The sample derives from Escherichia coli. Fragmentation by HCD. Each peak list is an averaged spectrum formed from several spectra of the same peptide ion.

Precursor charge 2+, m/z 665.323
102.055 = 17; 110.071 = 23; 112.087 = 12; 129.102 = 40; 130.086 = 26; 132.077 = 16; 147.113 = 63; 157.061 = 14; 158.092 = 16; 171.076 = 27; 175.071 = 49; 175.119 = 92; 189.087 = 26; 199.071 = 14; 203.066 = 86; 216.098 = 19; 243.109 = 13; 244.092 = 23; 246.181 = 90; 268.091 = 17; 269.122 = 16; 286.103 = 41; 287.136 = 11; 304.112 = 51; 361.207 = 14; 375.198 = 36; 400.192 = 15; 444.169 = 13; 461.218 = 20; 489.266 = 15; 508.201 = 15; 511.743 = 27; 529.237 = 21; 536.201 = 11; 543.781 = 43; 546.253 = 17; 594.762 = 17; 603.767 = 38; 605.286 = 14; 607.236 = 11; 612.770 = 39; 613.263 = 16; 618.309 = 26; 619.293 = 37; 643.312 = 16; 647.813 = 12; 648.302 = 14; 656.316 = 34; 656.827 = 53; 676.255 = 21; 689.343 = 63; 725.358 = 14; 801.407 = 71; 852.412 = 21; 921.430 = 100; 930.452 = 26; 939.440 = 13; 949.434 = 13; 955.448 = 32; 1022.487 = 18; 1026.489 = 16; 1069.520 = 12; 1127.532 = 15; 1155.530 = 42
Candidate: [+57.0215]-GEREPVTEAER, 75%; GE[+57.0215]REPVTEAER, 25%
Taxon: Escherichia coli
Assigned peaks, taking the likeliest candidate: y1 (175.119), y3 (375.198), y5 (605.286), y7 (801.407), y8 (930.452), y9 2+ (543.781), b2 (244.092), b3 (400.192), b4 (529.237), b6 (725.358), b8 (955.448), b9 (1026.489), b10 (1155.530), y1-NH3 (158.092), y2-NH3 (287.136), y9-NH3 (1069.520), a2 (216.098), a10 (1127.532), p-H2O 2+ (656.316), immonium E (102.055), immonium R-NH3 (112.087), p-H2O 2+ iso1 (656.827)